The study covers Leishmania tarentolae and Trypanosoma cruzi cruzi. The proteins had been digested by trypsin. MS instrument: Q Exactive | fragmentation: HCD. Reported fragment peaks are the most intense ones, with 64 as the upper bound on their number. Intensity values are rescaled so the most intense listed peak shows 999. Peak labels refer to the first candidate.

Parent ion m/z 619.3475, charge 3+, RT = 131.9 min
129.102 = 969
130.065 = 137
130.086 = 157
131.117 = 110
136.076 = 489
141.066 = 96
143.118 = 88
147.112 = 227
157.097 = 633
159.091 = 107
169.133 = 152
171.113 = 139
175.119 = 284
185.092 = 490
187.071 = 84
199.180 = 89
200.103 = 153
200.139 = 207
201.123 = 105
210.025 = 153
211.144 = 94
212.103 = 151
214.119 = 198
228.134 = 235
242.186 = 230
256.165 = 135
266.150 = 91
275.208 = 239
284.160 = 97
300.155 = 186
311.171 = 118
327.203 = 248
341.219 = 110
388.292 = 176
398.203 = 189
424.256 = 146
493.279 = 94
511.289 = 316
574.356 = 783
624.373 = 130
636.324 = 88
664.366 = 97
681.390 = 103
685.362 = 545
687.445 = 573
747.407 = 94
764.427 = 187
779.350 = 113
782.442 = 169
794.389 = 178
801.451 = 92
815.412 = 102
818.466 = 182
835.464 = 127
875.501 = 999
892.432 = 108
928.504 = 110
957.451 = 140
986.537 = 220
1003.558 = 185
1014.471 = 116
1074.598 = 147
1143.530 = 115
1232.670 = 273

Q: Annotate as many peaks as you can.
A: [(129.10, "y1-H2O"), (130.09, "y1-NH3"), (143.12, "LG-CO internal"), (147.11, "y1"), (157.10, "a2"), (171.11, "LG internal"), (185.09, "b2"), (187.07, "GE internal"), (200.10, "AQ internal"), (200.14, "NL-CO internal"), (214.12, "VN internal"), (228.13, "NL internal"), (242.19, "LK internal"), (256.17, "a3"), (266.15, "b3-H2O"), (275.21, "y2"), (284.16, "b3"), (300.16, "IGE internal"), (311.17, "PVN internal"), (327.20, "VNL internal"), (341.22, "NLL internal"), (388.29, "y3"), (398.20, "b4"), (424.26, "PVNL internal"), (493.28, "b5-H2O"), (511.29, "b5"), (574.36, "y5"), (624.37, "b6"), (664.37, "b7-NH3"), (681.39, "b7"), (687.45, "y6"), (764.43, "b8-H2O"), (782.44, "b8"), (801.45, "y7-NH3"), (835.46, "b9-H2O"), (875.50, "y8"), (986.54, "y9-NH3"), (1003.56, "y9"), (1074.60, "y10"), (1232.67, "y12")]

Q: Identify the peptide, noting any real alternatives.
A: SPVNLLGTAQGMIGELKK
Posterior probability: 0.98

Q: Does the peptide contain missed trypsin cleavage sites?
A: It contains 1, located after K17.

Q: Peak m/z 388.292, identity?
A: m/z 388.292 = y3; the last 3 residues (LKK), charge 1+.

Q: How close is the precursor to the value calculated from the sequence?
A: The calculated m/z equals 619.3485; accordingly, the error equals -1.6 ppm.